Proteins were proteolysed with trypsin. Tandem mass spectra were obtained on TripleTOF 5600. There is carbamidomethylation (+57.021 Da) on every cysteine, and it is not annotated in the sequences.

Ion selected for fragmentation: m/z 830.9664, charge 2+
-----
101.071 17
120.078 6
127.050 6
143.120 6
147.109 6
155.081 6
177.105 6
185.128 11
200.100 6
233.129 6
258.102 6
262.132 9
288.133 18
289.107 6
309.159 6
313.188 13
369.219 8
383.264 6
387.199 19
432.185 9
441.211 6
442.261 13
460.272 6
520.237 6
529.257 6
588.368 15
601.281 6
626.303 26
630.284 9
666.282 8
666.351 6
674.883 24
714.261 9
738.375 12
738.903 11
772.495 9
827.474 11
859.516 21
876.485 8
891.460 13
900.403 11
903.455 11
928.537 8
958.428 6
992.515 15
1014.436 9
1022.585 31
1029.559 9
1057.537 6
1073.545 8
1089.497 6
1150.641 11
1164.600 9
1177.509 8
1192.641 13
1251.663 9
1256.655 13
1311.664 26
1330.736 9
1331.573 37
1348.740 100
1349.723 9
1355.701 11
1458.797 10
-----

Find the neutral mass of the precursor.
1659.918 Da, obtained as 2 × (m/z − 1.00728).

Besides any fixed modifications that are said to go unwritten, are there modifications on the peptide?
No.

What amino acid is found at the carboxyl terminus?
Lysine (K).

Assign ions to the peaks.
101.07 [immonium Q], 185.13 [b2], 313.19 [b3], 442.26 [y4-H2O], 460.27 [y4], 588.37 [y5], 666.35 [y12-NH3++], 674.88 [y12++], 738.90 [y13++], 772.50 [y7], 859.52 [y8], 1022.59 [y9], 1073.55 [b10], 1150.64 [y10], 1251.66 [y11], 1330.74 [y12-H2O], 1348.74 [y12], 1458.80 [y13-H2O]

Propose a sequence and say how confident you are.
LAQPTQYSAIKEAIK
Confidence in the match: 99%
Other possibilities: none

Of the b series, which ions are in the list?
b2, b3 and b10.

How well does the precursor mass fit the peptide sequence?
The expected m/z is 830.9671, making the error -0.8 ppm.